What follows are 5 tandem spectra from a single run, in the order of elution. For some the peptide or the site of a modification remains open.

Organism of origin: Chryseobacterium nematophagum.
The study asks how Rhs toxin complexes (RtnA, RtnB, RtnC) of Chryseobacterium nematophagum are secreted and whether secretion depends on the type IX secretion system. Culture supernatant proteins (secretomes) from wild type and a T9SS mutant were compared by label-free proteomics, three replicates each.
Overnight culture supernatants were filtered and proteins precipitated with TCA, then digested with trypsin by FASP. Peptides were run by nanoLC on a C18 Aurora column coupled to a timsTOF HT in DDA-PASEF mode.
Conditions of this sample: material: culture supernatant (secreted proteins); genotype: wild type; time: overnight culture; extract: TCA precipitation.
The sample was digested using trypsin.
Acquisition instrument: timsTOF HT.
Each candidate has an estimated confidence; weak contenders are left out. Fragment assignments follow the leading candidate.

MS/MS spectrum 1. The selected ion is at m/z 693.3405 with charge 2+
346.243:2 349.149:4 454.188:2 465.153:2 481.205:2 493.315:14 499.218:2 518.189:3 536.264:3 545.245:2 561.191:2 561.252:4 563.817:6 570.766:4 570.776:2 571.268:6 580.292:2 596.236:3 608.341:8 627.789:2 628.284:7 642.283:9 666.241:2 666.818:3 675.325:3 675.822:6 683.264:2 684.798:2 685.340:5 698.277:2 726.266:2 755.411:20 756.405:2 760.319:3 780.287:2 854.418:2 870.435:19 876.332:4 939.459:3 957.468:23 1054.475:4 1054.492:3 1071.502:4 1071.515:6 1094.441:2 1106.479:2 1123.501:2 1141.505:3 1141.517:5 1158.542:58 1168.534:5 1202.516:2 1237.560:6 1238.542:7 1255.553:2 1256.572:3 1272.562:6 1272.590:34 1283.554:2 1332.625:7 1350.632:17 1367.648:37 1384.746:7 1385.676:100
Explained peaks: 346.24 is y3, 481.21 is internal FDFA, 493.32 is y4, 499.22 is b5-NH3, 536.26 is y9 2+, 570.77 is y10-H2O 2+, 571.27 is y10-NH3 2+, 608.34 is y5, 627.79 is y11-H2O 2+, 628.28 is y11-NH3 2+, 755.41 is y6, 760.32 is b7-H2O, 870.44 is y7, 876.33 is b8-NH3, 939.46 is y8-H2O, 957.47 is y8, 1054.49 is y9-NH3, 1071.52 is y9, 1094.44 is b10-NH3, 1141.52 is y10-NH3, 1158.54 is y10, 1255.55 is y11-NH3, 1272.59 is y11, 1385.68 is precursor
Top candidate: LNSNSDFDFAKK
Certainty: 0.99
Modified residues: none
Matched intensity: 64%

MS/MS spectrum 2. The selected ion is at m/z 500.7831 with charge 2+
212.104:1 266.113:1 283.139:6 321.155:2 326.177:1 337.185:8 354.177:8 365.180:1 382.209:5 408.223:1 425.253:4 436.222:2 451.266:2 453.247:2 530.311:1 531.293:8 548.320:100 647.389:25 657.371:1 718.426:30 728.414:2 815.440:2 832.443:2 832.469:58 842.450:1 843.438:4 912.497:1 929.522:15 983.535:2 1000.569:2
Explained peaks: 212.10 is internal PN, 266.11 is b3-NH3, 283.14 is b3, 321.16 is y2-NH3, 354.18 is b4, 382.21 is internal PNAV, 408.22 is y7-NH3 2+, 425.25 is a5, 436.22 is b5-NH3, 451.27 is y3, 453.25 is b5, 530.31 is y4-H2O, 531.29 is y4-NH3, 548.32 is y4, 647.39 is y5, 718.43 is y6, 815.44 is y7-NH3, 832.47 is y7, 912.50 is y8-NH3, 929.52 is y8
Top candidate: APNAVPIYR
Certainty: 0.99
Modified residues: none
Matched intensity: 92%

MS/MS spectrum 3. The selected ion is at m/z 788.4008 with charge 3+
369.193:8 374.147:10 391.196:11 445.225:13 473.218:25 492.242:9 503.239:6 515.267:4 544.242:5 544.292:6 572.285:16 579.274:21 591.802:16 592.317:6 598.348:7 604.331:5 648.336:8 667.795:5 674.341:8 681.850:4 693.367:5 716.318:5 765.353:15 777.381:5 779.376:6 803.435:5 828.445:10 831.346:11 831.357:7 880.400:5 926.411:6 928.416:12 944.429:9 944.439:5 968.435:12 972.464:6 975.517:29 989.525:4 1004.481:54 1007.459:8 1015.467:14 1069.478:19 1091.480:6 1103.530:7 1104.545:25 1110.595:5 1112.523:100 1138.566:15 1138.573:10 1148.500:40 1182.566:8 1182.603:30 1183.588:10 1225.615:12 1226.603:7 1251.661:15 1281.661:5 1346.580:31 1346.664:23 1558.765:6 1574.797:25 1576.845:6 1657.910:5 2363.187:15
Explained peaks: 598.35 is b6, 716.32 is y6, 828.45 is b8, 831.35 is y7, 926.41 is y8-H2O, 944.43 is y8, 975.52 is b9, 1015.47 is y9, 1112.52 is y10, 1138.57 is b10, 1251.66 is b11
Top candidate: ALDKGITEFYLPAIDSESHEK
Certainty: 0.90
Modified residues: none
Matched intensity: 25%

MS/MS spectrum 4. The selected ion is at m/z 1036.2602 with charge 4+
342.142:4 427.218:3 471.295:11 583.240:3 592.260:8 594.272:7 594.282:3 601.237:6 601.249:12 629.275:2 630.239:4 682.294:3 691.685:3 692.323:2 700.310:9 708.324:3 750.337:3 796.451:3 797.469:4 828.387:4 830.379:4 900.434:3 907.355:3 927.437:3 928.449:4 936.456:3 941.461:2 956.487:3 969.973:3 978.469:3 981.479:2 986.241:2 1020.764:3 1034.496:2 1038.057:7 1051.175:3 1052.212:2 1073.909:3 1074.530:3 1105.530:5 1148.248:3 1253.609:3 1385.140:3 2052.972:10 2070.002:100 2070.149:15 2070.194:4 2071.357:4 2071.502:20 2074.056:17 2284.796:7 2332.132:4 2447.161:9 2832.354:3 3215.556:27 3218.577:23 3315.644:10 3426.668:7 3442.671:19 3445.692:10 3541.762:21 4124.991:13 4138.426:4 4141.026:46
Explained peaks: 427.22 is y4-NH3, 583.24 is b6-H2O, 601.25 is b6, 682.29 is b7-H2O, 700.31 is b7, 828.39 is b8, 927.44 is b9, 986.24 is y38 4+, 1105.53 is y32 3+, 1148.25 is y33 3+, 2071.50 is precursor 2+, 2832.35 is y27, 3215.56 is y31, 3442.67 is y33, 3541.76 is y34
Top candidate: AEEGDVVQVGQVVC(+57.02)LIDM(+15.99)DAAKPEGSSSSVAEAPKQEAPK
Certainty: 0.60

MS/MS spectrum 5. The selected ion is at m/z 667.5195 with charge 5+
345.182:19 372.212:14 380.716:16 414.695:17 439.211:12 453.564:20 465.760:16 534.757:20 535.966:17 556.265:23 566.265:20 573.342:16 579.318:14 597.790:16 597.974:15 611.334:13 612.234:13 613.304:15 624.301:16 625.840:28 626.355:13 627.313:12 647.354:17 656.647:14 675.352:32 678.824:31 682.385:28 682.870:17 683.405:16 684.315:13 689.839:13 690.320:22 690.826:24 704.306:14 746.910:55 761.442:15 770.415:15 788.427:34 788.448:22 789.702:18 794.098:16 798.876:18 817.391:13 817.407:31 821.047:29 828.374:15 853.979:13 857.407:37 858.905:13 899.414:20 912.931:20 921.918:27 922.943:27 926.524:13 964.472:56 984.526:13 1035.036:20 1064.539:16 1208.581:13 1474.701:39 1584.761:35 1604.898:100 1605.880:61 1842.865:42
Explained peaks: 414.70 is y6 2+, 613.30 is y10 2+, 624.30 is b12-NH3 2+, 647.35 is a6, 675.35 is b6, 678.82 is y11 2+, 770.42 is b7-H2O, 788.43 is b7, 828.37 is y6, 857.41 is y14 2+, 899.41 is y7, 912.93 is y15-H2O 2+, 921.92 is y15 2+, 1208.58 is y10-NH3, 1474.70 is b14-NH3, 1584.76 is y13, 1842.87 is y15
Top candidate: QGKVDFISC(+57.02)TGANLEEDLMNLVAHSHYER
Certainty: 0.90
Modified residues: carbamidomethylation on C9
Matched intensity: 29%